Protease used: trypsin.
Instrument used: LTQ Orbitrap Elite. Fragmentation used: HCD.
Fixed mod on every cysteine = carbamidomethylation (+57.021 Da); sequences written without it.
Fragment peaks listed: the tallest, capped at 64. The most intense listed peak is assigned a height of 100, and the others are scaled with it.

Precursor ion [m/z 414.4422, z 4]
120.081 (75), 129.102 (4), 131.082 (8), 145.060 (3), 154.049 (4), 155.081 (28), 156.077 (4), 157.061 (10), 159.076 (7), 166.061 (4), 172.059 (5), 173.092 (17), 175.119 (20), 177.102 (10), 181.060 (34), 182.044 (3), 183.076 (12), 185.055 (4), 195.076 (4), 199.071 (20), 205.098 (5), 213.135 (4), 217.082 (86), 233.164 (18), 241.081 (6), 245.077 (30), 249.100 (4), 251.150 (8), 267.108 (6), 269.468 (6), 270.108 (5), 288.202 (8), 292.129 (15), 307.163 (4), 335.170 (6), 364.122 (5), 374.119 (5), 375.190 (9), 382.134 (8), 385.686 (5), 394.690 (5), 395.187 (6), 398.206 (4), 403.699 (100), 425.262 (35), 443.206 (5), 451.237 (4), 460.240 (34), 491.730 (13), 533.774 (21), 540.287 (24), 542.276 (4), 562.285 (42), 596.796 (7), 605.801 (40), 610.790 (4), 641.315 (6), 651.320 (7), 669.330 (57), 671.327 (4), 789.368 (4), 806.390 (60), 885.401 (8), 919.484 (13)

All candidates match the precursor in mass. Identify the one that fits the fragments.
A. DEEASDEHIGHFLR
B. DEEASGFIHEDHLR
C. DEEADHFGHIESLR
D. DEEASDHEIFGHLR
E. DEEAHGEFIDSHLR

Option B. Match counts for b and y ions: 8 for A, 19 for B, 6 for C, 10 for D and 8 for E.

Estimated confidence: 99%
Fragment annotation:
- y6(2+), 403.699
- a2, 217.082
- immonium F, 120.081
- y6, 806.390
- y5, 669.330
- y9(2+), 562.285
- y10(2+), 605.801
- y3, 425.262
- y7(2+), 460.240
- b2, 245.077
- y4, 540.287
- y8(2+), 533.774
- y1, 175.119
- internal-SGF, 292.129
- internal-GF-CO, 177.102
- y9(3+), 375.190
- internal-AS-CO, 131.082
- internal-IH, 251.150
- y2, 288.202
- internal-HED, 382.134
- internal-AS, 159.076
- y10-H2O(2+), 596.796
- y5-H2O, 651.320
- y5(2+), 335.170
- internal-HE, 267.108
- y6-NH3(2+), 395.187
- y6(3+), 269.468
- y11(2+), 641.315
- y6-H2O(2+), 394.690
- b3, 374.119
- internal-GF, 205.098
- internal-HED-H2O, 364.122
- y13(4+), 385.686
- y6-NH3, 789.368
- y7-H2O(2+), 451.237
- internal-HE-H2O, 249.100
- y3(2+), 213.135
- y7(3+), 307.163
- internal-SG, 145.060